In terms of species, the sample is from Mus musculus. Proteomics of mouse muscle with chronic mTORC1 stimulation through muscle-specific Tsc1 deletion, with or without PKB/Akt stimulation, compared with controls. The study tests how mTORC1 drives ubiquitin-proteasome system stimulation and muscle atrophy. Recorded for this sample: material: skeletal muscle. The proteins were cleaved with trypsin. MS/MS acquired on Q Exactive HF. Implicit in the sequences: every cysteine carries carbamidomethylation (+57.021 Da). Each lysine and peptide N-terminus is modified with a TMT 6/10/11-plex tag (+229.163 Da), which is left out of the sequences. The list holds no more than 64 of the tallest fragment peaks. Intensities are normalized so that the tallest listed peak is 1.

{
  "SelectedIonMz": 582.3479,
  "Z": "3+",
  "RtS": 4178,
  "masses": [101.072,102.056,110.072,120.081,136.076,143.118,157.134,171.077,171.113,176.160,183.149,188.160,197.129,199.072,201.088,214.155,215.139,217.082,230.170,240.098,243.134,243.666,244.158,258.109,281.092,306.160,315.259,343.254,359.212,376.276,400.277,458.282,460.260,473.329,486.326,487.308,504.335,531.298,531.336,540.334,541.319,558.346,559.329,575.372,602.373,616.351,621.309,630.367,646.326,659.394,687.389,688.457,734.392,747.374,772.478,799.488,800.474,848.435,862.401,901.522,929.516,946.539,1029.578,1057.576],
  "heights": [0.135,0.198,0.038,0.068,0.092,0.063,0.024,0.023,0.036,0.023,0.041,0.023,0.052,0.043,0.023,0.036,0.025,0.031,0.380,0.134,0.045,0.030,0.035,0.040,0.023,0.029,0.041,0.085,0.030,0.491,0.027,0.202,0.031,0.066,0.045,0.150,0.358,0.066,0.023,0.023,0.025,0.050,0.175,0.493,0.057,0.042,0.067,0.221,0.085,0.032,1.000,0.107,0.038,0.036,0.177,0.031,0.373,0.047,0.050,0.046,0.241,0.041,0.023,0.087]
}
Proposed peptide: LDTAGLEQLAQK
Confidence: 0.99
PTMs: only the fixed ones | Monoisotopic mass: 1744.0136 Da | Precursor error: +4.7 ppm | Explained intensity: 82% | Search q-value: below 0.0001 | Protein's organism: Mus musculus | Observed mass: 1744.022 Da
Peak annotations: 687.39 b5 | 575.37 y3 | 376.28 y1 | 230.17 intact tag | 800.47 b6 | 504.34 y2 | 929.52 b7 | 630.37 b4 | 458.28 b2 | 102.06 imm(E) | 772.48 a6 | 559.33 b3 | 487.31 y2-NH3 | 101.07 imm(Q) | 240.10 EQ-H2O internal | 688.46 y4 | 1057.58 b8 | 343.25 b1 | 143.12 GL-CO internal | 602.37 a4 | 901.52 a7 | 486.33 y2-H2O | 243.13 LE internal | 199.07 DT-H2O internal | 315.26 a1 | 258.11 EQ internal | 171.11 GL internal | 244.16 y2-NH3^2+ | 659.39 a5 | 217.08 DT internal | 799.49 y5-NH3 | 541.32 b3-H2O | 215.14 LE-CO internal | 1029.58 a8 | 531.34 a3